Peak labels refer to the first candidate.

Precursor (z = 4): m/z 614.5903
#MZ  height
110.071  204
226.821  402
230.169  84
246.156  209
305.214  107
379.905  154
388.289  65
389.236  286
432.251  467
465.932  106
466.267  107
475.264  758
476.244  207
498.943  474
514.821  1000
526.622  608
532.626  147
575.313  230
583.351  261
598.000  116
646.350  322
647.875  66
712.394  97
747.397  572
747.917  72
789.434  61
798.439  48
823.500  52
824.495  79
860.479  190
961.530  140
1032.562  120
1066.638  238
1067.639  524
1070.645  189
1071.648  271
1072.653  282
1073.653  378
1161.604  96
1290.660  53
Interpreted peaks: y2 +AR (246.156) | y4 +TE (476.244) | y5 +V (575.313) | y6 +A (646.350) | y7 +T (747.397) | y8 +L (860.479) | y9 +T (961.530) | y10 +A (1032.562) | y11 +E (1161.604) | y12 +E (1290.660) | b4^2 (514.821) | b5^2 +H (583.351) | b5^3 (389.236) | b6^2 +E (647.875) | b6^3 (432.251) | b7^2 +E (712.394) | b7^3 (475.264) | b8^2 +A (747.917) | b8^3 (498.943) | b9^2 +T (798.439) | b9^3 (532.626) | b9-H2O^2 (789.434) | immonium H (110.071) | intact tag (305.214)
Plausible peptides:
1. [TMTpro]-GYAK[TMTpro]HEEATLTAVTEAR [0.99]
Share of listed intensity explained: 63%; Cleavages seen: 11 of 16; Protein: Probable lipoprotein (lemA, Q6MNN7); Protein positions: 58-74; Measured neutral mass: 2454.332 Da; Stretches of unproven order: G1-K4, T14-E15, A16-R17

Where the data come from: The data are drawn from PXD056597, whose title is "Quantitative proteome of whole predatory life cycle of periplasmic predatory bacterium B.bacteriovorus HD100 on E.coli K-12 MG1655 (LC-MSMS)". The specimen is from Bdellovibrio bacteriovorus HD100. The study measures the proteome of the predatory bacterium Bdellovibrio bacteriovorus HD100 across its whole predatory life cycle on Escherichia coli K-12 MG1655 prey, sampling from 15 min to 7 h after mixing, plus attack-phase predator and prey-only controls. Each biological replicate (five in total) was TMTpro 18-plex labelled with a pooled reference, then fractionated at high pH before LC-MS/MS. Digested with trypsin. Run on Orbitrap Fusion Lumos.